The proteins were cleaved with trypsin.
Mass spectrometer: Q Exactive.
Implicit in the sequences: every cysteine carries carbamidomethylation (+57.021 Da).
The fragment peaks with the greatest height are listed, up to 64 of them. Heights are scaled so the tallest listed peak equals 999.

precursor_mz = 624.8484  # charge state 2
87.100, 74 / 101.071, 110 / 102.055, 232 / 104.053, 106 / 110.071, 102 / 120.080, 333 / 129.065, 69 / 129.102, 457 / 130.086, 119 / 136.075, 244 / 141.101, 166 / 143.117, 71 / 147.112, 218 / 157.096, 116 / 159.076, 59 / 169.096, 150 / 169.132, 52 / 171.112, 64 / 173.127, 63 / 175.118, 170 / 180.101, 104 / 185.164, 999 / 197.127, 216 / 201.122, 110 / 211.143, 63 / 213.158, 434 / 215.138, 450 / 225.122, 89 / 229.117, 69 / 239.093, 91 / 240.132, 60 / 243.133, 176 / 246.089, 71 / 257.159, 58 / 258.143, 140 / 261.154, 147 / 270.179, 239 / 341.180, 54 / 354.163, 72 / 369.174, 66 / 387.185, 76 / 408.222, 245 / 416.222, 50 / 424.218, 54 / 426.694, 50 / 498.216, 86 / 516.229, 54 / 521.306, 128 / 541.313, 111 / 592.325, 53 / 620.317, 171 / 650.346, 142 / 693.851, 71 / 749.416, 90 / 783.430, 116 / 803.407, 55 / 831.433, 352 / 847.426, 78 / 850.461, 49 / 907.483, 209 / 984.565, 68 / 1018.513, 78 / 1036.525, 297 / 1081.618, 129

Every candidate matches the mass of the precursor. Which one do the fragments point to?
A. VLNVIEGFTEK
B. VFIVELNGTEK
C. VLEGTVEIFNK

C
Per candidate, the matched b and y ions number 3 for A, 1 for B and 10 for C.

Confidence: 99%
Fragment ions: y1 147.11, y2 261.15, y3 408.22, y4 521.31, y5 650.35, y6 749.42, y7 850.46, y8 907.48, y9 1036.53, b2 213.16, y1-H2O 129.10, y1-NH3 130.09, y9-H2O 1018.51, a2 185.16, int(GTV-H2O) 240.13, int(GTV) 258.14, int(EGTV) 387.19, immonium E 102.06, immonium F 120.08